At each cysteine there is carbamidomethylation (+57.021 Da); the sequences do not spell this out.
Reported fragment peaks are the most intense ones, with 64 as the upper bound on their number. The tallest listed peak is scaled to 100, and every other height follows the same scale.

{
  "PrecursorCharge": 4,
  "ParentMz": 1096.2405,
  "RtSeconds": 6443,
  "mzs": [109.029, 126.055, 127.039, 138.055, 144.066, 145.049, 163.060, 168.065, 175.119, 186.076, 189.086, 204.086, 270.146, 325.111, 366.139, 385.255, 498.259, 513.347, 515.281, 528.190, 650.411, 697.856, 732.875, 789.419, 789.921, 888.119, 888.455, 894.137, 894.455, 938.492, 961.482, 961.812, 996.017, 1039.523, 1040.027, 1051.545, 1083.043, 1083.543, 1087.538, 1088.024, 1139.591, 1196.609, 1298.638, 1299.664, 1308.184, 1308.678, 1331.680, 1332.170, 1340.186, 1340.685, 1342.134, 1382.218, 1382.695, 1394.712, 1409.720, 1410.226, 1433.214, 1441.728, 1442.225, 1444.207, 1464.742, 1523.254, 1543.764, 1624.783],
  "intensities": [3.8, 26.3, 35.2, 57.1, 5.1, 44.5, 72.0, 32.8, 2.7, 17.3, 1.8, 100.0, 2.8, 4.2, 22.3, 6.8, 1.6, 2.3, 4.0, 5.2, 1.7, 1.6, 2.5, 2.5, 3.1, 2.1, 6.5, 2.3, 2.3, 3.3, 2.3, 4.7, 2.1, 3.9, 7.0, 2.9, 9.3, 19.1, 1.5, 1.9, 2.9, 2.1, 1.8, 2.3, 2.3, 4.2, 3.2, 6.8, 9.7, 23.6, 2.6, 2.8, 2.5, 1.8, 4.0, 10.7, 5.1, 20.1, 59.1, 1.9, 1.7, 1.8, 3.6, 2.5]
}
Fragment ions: 138.055 [ox HexNAc fragment] | 144.066 [ox HexNAc fragment] | 168.065 [ox HexNAc-2H2O] | 175.119 [y1] | 186.076 [ox HexNAc-H2O] | 189.086 [b2] | 204.086 [ox HexNAc] | 270.146 [b3-H2O] | 366.139 [ox HexHexNAc] | 385.255 [y3] | 498.259 [b5-NH3] | 513.347 [y4] | 515.281 [b5] | 528.190 [ox Hex2HexNAc] | 650.411 [y5] | 732.875 [y12 2+] | 789.419 [y13 2+] | 789.921 [y13 2+ M+1] | 938.492 [y16 2+] | 961.482 [Y1 3+] | 961.812 [Y1 3+ M+1] | 996.017 [y17 2+] | 1039.523 [y18 2+] | 1040.027 [y18 2+ M+1] | 1083.043 [y19 2+] | 1083.543 [y19 2+ M+1] | 1139.591 [y20 2+] | 1196.609 [y21 2+] | 1340.186 [Y0 2+] | 1340.685 [Y0 2+ M+1] | 1441.728 [Y1 2+] | 1442.225 [Y1 2+ M+1] | 1464.742 [y12]
Proposed peptide: TSVN(+1702.58)LSSDGQIIASQFM(+15.99)AYHKPLR
Confidence: 90%
PTMs: an N-glycan of composition HexNAc2Hex8 on N4 and oxidation on M17
Calculated monoisotopic mass: 4380.9300 Da
Intensity explained: 62%
Bonds covered: 13 of 23
Protein match: NPC1-like intracellular cholesterol transporter 1 (Npc1l1, Q6T3U4)
Protein positions: 1035-1058
Protein's organism: Mus musculus
Precursor neutral mass: 4380.933 Da

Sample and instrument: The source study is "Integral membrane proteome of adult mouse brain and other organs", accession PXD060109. The sample comes from Mus musculus. The sample: genotype: wild type; material: intestine; extract: integral membrane fraction (carbonate-extracted); time: adult. The proteins were cleaved with trypsin.